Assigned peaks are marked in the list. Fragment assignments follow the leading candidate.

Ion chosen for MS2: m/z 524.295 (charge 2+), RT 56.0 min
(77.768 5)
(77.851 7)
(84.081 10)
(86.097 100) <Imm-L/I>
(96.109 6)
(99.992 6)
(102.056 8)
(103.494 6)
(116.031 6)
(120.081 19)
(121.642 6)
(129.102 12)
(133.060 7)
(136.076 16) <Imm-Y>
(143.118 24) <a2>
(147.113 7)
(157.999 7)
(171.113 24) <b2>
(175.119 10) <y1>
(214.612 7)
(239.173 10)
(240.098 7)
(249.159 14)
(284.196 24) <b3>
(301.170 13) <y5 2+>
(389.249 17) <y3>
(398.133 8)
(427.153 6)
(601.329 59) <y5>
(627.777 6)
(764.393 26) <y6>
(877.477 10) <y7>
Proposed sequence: GLLYPDLTR (prob. 99%)
Explained intensity: 66%
Protein match: Malic enzyme (ASPBRDRAFT_135941, A0A1L9U6Y8)
Organism: Aspergillus brasiliensis
Observed mass: 1046.575 Da

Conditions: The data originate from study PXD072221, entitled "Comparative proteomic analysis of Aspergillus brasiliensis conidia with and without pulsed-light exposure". This sample is of Aspergillus brasiliensis CBS 101740 origin. Shotgun proteomics compared Aspergillus brasiliensis conidia exposed to a high-fluence pulsed-light treatment (xenon lamp) with untreated conidia, to assess molecular alterations such as oxidative damage. Four biological replicates per condition, label-free. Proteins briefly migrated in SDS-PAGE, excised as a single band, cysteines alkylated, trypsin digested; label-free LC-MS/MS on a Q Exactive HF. The proteins were cleaved with trypsin. Spectra from Q Exactive HF.